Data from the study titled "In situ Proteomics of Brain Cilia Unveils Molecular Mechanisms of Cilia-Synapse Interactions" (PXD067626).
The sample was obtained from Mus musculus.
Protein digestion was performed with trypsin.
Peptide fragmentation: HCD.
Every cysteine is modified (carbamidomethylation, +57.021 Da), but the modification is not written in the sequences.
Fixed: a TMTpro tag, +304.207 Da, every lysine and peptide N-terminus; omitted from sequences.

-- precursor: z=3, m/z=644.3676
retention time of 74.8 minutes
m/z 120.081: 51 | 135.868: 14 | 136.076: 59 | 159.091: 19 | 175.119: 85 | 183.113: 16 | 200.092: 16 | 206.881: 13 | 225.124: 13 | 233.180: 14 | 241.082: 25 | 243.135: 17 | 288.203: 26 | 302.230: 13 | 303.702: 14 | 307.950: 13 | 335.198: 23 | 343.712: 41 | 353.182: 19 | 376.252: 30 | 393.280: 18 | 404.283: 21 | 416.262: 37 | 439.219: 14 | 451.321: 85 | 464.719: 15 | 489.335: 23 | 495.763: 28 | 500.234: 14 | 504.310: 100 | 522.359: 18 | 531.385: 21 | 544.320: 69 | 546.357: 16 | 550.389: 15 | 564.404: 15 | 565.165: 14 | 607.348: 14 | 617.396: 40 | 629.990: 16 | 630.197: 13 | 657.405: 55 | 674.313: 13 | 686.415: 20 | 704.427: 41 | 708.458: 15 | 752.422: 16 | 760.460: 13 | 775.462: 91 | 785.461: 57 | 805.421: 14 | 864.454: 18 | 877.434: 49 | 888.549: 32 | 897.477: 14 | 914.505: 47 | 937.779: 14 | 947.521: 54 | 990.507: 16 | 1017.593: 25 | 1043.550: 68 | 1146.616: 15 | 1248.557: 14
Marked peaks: b2 at 504.310 | b5 at 775.462 | y1 at 175.119 | y4 at 544.320 | y8 at 1043.550 | y6 at 785.461 | y5 at 657.405 | y7 at 914.505 | b4 at 704.427 | b3 at 617.396 | y3 at 416.262 | b6 at 888.549 | b1 at 376.252 | y2 at 288.203 | b7 at 1017.593 | b4-H2O at 686.415 | LE internal at 243.135 | y7-NH3 at 897.477 | LEEQ internal at 500.234 | LE-H2O internal at 225.124
Plausible peptides: {"AQISALEEQLQQIR": "secure, 99%"}
Molecular formula: C77[13C]7H144N22[15N]2O27 | Calculated mass: 1930.0808 Da | Error: +0.1 ppm | Bond coverage: 13 of 13 | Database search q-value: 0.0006 | Species: Homo sapiens | Order not fixed by the main ion series: none